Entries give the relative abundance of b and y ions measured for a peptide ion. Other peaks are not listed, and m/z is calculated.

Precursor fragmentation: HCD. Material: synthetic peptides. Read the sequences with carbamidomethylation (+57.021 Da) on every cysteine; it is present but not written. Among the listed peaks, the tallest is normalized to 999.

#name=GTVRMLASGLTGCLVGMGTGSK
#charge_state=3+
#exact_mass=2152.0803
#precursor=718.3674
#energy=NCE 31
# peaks
147.113/287 y1
159.076/83 b2
234.145/80 y2
258.145/62 b3
291.166/98 y3
392.214/73 y4
437.234/53 b9(2+)
449.235/233 y5
505.244/50 y10(2+)
544.300/235 b11(2+)
545.286/32 b5
572.811/93 b12(2+)
580.276/141 y6
637.297/999 y7
652.826/111 b13(2+)
658.370/129 b6
709.368/251 b14(2+)
729.408/173 b7
736.366/650 y8
816.440/145 b8
849.450/296 y9
873.461/422 b9
948.479/79 y19(2+)
960.479/66 b20(2+)
986.545/334 b10
1009.481/171 y10
1066.502/346 y11
1087.593/102 b11
1144.614/82 b12
1167.550/216 y12
//

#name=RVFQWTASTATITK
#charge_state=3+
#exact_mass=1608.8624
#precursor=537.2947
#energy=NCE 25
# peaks
147.113/115 y1
248.160/67 y2
256.177/34 b2
266.156/45 b4(2+)
317.692/30 y6(2+)
359.195/139 b5(2+)
361.208/53 y7(2+)
361.245/38 y3
396.727/25 y8(2+)
403.245/78 b3
409.719/236 b6(2+)
445.238/36 b7(2+)
447.251/31 y9(2+)
462.292/97 y4
488.754/29 b8(2+)
531.304/999 b4
533.329/205 y5
540.290/13 y10(2+)
634.377/236 y6
717.383/424 b5
721.409/782 y7
792.446/818 y8
818.431/219 b6
889.468/116 b7
893.494/273 y9
976.500/25 b8
1079.573/20 y10
//

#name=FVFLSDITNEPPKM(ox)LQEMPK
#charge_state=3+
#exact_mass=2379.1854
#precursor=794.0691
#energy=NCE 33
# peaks
147.113/171 y1
244.166/536 y2
247.144/999 b2
394.213/368 b3
559.291/45 y9(2+)
607.817/392 y10(2+)
709.356/40 b6
729.360/52 y12(2+)
745.391/36 y6
779.884/183 y13(2+)
836.426/166 y14(2+)
892.427/106 y7
893.939/99 y15(2+)
937.455/451 y16(2+)
993.997/195 y17(2+)
1067.532/272 y18(2+)
1117.574/115 y9
1214.627/571 y10
//

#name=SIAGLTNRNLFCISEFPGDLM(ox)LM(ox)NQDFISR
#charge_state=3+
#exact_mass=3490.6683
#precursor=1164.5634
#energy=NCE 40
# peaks
175.119/781 y1
201.123/587 b2
262.151/481 y2
272.160/237 b3
329.182/257 b4
375.235/204 y3
383.198/251 y6(2+)
464.254/128 b9(2+)
522.303/999 y4
637.330/322 y5
765.389/217 y6
813.458/168 b8
879.432/496 y7
927.501/247 b9
1026.467/134 y8
1040.585/343 b10
1139.551/135 y9
1187.653/469 b11
1286.587/124 y10
1347.684/193 b12
1676.842/288 b15
//

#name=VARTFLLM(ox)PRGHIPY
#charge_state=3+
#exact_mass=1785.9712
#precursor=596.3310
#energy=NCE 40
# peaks
171.113/24 b2
182.081/49 y1
279.134/999 y2
288.169/1 b5(2+)
327.214/55 b3
344.711/1 b6(2+)
392.218/6 y3
428.262/10 b4
474.770/3 b8(2+)
575.330/21 b5
601.347/25 b10(2+)
629.858/30 b11(2+)
680.366/12 y11(2+)
688.414/52 b6
698.388/166 b12(2+)
754.930/15 b13(2+)
801.498/44 b7
839.452/7 y7
948.534/17 b8
//

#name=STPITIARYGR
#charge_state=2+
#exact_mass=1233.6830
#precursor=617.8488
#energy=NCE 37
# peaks
175.119/155 y1
189.087/89 b2
232.140/21 y2
286.140/30 b3
395.204/48 y3
418.741/41 y7(2+)
475.283/21 y8(2+)
523.809/999 y9(2+)
551.305/13 y4
574.333/86 y10(2+)
622.342/40 y5
735.426/44 y6
836.474/123 y7
840.494/16 b8
949.558/42 y8
1003.557/10 b9
1046.611/92 y9
1060.579/36 b10
//

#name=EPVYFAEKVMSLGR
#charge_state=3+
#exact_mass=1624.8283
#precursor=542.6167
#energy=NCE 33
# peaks
175.119/582 y1
227.103/60 b2
232.140/89 y2
345.224/133 y3
395.734/204 y7(2+)
432.257/458 y4
460.255/102 y8(2+)
495.774/657 y9(2+)
563.297/999 y5
569.308/925 y10(2+)
650.840/559 y11(2+)
662.365/716 y6
700.374/362 y12(2+)
790.460/379 y7
919.503/245 y8
990.540/207 y9
//

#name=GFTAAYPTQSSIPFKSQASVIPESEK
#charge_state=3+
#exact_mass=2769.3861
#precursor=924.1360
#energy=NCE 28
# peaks
147.113/20 y1
205.097/140 b2
276.155/8 y2
306.145/261 b3
363.187/107 y3
377.182/143 b4
448.219/304 b5
492.230/23 y4
589.283/946 y5
611.282/171 b6
651.849/40 y12(2+)
702.367/135 y6
773.909/221 y14(2+)
801.435/29 y7
873.967/22 y16(2+)
888.467/72 y8
906.452/7 b17(2+)
917.483/58 y17(2+)
959.504/113 y9
981.513/29 y18(2+)
1032.036/43 y19(2+)
1080.563/999 y20(2+)
1087.563/24 y10
1162.094/306 y21(2+)
1174.595/84 y11
1197.613/181 y22(2+)
1224.589/13 b12
1233.132/64 y23(2+)
1283.655/30 y24(2+)
1302.690/21 y12
1449.758/8 y13
1546.811/242 y14
1659.895/10 y15
1746.927/12 y16
1833.959/7 y17
//

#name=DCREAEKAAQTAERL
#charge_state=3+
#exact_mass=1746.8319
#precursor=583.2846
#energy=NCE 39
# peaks
132.102/217 y1
276.065/82 b2
288.203/255 y2
417.246/109 y3
432.166/107 b3
445.195/72 b7(2+)
480.714/371 b8(2+)
488.283/437 y4
516.232/119 b9(2+)
561.209/180 b4
589.330/999 y5
632.246/313 b5
717.389/603 y6
761.288/892 b6
788.426/776 y7
859.463/502 y8
889.383/216 b7
960.420/37 b8
987.558/58 y9
//

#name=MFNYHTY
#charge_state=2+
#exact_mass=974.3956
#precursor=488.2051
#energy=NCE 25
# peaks
182.081/123 y1
279.116/400 b2
283.129/127 y2
393.159/89 b3
397.668/42 b6(2+)
420.188/233 y3
422.685/109 y6(2+)
583.251/151 y4
697.294/983 y5
844.362/999 y6
//

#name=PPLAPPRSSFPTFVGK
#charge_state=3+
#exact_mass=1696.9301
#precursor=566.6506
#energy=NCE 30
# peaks
147.113/402 y1
195.113/112 b2
204.134/716 y2
303.203/179 y3
308.197/97 b3
324.689/19 y6(2+)
365.224/33 b7(2+)
379.234/255 b4
450.271/77 y4
452.256/26 b9(2+)
485.256/19 y9(2+)
525.790/93 b10(2+)
551.319/35 y5
563.306/23 y10(2+)
574.317/28 b11(2+)
611.833/36 y11(2+)
624.840/244 b12(2+)
648.372/90 y6
660.359/596 y12(2+)
695.878/676 y13(2+)
698.375/488 b13(2+)
747.909/240 b14(2+)
752.420/474 y14(2+)
776.420/99 b15(2+)
800.946/999 y15(2+)
//